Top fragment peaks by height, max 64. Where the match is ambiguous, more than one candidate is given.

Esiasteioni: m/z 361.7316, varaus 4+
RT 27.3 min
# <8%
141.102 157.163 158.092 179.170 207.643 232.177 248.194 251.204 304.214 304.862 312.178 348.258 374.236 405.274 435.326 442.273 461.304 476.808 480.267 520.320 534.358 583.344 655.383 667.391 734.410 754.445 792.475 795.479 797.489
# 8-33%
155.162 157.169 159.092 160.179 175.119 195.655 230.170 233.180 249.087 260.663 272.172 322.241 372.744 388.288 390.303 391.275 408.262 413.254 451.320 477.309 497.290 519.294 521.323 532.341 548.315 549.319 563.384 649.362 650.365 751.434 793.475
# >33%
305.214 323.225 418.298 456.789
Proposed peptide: (tmtpro)-INPAHRK(tmtpro) - very strong, 99%
Precursor error: +0.4 ppm | Bond coverage: 6 of 6 | Measured neutral mass: 1442.897 Da | Stretches of unproven order: none
Fragment annotation:
451.320 → y1
304.214 → y2^2+
372.744 → y3^2+
408.262 → y4^2+
456.789 → y5^2+
304.862 → y5^3+
418.298 → b1
532.341 → b2
390.303 → a1
305.214 → whole tag

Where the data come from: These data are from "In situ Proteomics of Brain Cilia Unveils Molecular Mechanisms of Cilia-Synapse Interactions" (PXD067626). Sample source (organism): Mus musculus. Streptavidin bead enrichment of biotinylated proteins, on-bead trypsin digestion, TMTpro labelling, pooling, high-pH reversed-phase fractionation (6 or 12 fractions); nanoLC on Accucore C18 with FAIMS on Orbitrap Exploris 480 or Ascend, HCD MS2. Sample details: extract: streptavidin-enriched biotinylated proteins; fraction: fraction 11. Cleaved with trypsin. The spectra were recorded with HCD fragmentation.